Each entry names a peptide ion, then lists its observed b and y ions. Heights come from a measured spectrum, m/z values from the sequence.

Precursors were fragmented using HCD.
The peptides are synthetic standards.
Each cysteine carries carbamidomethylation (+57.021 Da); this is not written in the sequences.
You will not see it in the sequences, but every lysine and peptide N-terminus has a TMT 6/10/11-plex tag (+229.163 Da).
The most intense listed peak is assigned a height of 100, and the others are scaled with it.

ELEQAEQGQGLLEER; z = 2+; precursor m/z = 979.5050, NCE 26
1. 1783.89 / 11% (b14)
2. 1654.85 / 19% (b13)
3. 1599.80 / 19% (y14)
4. 1525.81 / 10% (b12)
5. 1486.71 / 20% (y13)
6. 1412.72 / 13% (b11)
7. 1357.67 / 27% (y12)
8. 1299.64 / 9% (b10)
9. 1242.62 / 18% (b9)
10. 1229.61 / 26% (y11)
11. 1158.57 / 21% (y10)
12. 1114.56 / 9% (b8)
13. 1057.54 / 29% (b7)
14. 1029.53 / 43% (y9)
15. 929.48 / 63% (b6)
16. 901.47 / 46% (y8)
17. 844.45 / 10% (y7)
18. 800.44 / 43% (b5)
19. 729.40 / 53% (b4)
20. 716.39 / 30% (y6)
21. 659.37 / 7% (y5)
22. 601.34 / 89% (b3)
23. 546.29 / 21% (y4)
24. 472.30 / 53% (b2)
25. 433.20 / 23% (y3)
26. 359.21 / 84% (b1)
27. 304.16 / 100% (y2)
28. 175.12 / 68% (y1)

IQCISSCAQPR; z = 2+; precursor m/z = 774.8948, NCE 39
1. 1374.67 / 9% (b10)
2. 1277.62 / 11% (b9)
3. 1206.54 / 56% (y10)
4. 1149.56 / 16% (b8)
5. 1078.48 / 45% (y9)
6. 831.46 / 25% (b5)
7. 805.36 / 42% (y7)
8. 744.43 / 42% (b4)
9. 718.33 / 16% (y6)
10. 631.34 / 60% (b3)
11. 471.31 / 50% (b2)
12. 400.23 / 11% (y3)
13. 343.25 / 100% (b1)
14. 272.17 / 56% (y2)
15. 175.12 / 27% (y1)

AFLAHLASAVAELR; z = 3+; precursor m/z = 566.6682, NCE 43
1. 1066.60 / 1% (y10)
2. 929.54 / 11% (y9)
3. 816.46 / 27% (y8)
4. 769.46 / 4% (b5)
5. 745.42 / 16% (y7)
6. 658.39 / 6% (y6)
7. 632.40 / 100% (b4)
8. 587.35 / 5% (y5)
9. 561.36 / 57% (b3)
10. 520.81 / 1% (b8^2+)
11. 488.28 / 5% (y4)
12. 477.29 / 3% (b7^2+)
13. 448.28 / 31% (b2)
14. 441.77 / 5% (b6^2+)
15. 417.25 / 2% (y3)
16. 385.23 / 22% (b5^2+)
17. 301.21 / 12% (b1)
18. 288.20 / 24% (y2)
19. 175.12 / 17% (y1)

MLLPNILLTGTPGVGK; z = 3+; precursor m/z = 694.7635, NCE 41
1. 1137.73 / 2% (b8)
2. 1058.64 / 2% (y9)
3. 1024.64 / 10% (b7)
4. 945.56 / 5% (y8)
5. 911.56 / 33% (b6)
6. 844.51 / 8% (y7)
7. 798.47 / 100% (b5)
8. 787.49 / 5% (y6)
9. 686.44 / 70% (y5)
10. 684.43 / 1% (b4)
11. 589.39 / 32% (y4)
12. 587.38 / 91% (b3)
13. 586.37 / 3% (y10^2+)
14. 532.37 / 14% (y3)
15. 474.29 / 33% (b2)
16. 433.30 / 43% (y2)
17. 376.28 / 17% (y1)
18. 361.21 / 13% (b1)
19. 343.72 / 10% (y5^2+)

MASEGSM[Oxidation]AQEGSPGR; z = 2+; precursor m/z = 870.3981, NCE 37
1. 801.38 / 38% (y8)
2. 792.38 / 25% (b6)
3. 705.34 / 12% (b5)
4. 648.32 / 38% (b4)
5. 602.29 / 12% (y6)
6. 519.28 / 25% (b3)
7. 473.25 / 100% (y5)
8. 432.25 / 38% (b2)
9. 416.23 / 12% (y4)
10. 361.21 / 62% (b1)
11. 329.19 / 50% (y3)
12. 175.12 / 25% (y1)